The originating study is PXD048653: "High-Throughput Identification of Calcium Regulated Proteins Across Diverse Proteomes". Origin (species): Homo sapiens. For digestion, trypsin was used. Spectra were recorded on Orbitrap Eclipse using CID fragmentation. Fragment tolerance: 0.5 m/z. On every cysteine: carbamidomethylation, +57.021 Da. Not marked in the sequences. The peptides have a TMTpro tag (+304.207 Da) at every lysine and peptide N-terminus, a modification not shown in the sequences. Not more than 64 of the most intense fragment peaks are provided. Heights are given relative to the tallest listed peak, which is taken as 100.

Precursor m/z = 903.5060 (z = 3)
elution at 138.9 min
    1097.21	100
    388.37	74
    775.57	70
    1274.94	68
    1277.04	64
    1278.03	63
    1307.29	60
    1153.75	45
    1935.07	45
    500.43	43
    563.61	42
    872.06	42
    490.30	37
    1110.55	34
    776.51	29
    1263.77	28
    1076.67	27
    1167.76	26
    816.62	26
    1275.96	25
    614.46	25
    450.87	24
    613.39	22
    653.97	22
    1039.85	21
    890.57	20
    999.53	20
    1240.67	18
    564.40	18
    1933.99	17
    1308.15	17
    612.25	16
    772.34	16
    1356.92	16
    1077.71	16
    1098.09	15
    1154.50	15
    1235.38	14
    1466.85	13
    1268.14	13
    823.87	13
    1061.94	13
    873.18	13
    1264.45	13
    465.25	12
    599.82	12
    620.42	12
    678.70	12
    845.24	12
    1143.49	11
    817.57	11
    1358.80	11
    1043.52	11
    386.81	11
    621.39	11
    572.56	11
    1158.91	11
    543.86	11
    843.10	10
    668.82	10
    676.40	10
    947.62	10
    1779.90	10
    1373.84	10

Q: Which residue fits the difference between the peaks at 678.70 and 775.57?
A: The interval measures 96.87 and matches proline (P), residue mass 97.05.

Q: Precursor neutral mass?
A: First m/z − 1.00728, then × 3: 2707.496 Da.

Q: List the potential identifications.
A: ANPTQLNTVEFLWDPAKR
Posterior probability: 99%

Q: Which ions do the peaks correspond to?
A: y4 2+ 388.37; b2 490.30; b9-H2O 2+ 613.39; y3 678.70; y4 775.57; y4 isotope 776.51; b5 816.62; b5 isotope 817.57; y5 or y12 2+ 890.57; b7 1043.52; y15 2+ 1061.94; y6 1076.67; y6 isotope 1077.71; y16 2+ 1110.55; b17 2+ 1268.14; y12 1779.90; b14 1933.99

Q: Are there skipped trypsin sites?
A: The count is 1, after K17.

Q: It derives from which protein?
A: Alpha-globin transcription factor CP2 (TFCP2, Q12800), residues 165 to 182.

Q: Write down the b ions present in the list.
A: b2, b5, b7, b14 and b17.